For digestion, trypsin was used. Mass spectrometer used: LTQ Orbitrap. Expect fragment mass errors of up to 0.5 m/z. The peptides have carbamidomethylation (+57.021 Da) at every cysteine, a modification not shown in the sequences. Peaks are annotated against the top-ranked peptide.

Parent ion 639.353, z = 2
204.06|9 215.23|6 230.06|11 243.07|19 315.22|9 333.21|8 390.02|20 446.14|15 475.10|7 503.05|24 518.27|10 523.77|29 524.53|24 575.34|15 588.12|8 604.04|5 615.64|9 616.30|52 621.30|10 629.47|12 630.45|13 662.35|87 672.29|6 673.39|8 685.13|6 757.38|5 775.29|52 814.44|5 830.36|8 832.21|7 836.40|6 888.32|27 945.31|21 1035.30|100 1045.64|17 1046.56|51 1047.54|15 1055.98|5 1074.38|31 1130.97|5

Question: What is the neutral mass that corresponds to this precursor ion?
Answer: The m/z less the proton mass (1.00728), all multiplied by 2, is 1276.691 Da.

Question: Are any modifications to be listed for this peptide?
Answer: No, there is none to report.

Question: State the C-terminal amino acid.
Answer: K (lysine).

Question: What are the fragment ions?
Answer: 204.06 = y2+ +GK, 333.21 = y3+ +E, 446.14 = y4+ +L, 575.34 = y5+ +E, 662.35 = y6+ +S, 775.29 = y7+ +L, 888.32 = y8+ +L, 1035.30 = y9+ +F, 518.27 = y9++, 243.07 = b2+ +LE, 390.02 = b3+ +F, 503.05 = b4+ +L, 616.30 = b5+ +L, 832.21 = b7+ +SE, 945.31 = b8+ +L, 1074.38 = b9+ +E, 757.38 = y7-H2O+, 685.13 = b6-H2O+, 814.44 = b7-H2O+, 215.23 = a2+, 475.10 = a4+, 630.45 = prec-H2O++

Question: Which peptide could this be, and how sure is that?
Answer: LEFLLSELEGK [99%]

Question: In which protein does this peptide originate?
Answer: Uncharacterized protein (OsJ_18721, B9FPV2), residues 123 to 133; the same sequence is also encoded elsewhere (other genes: 2).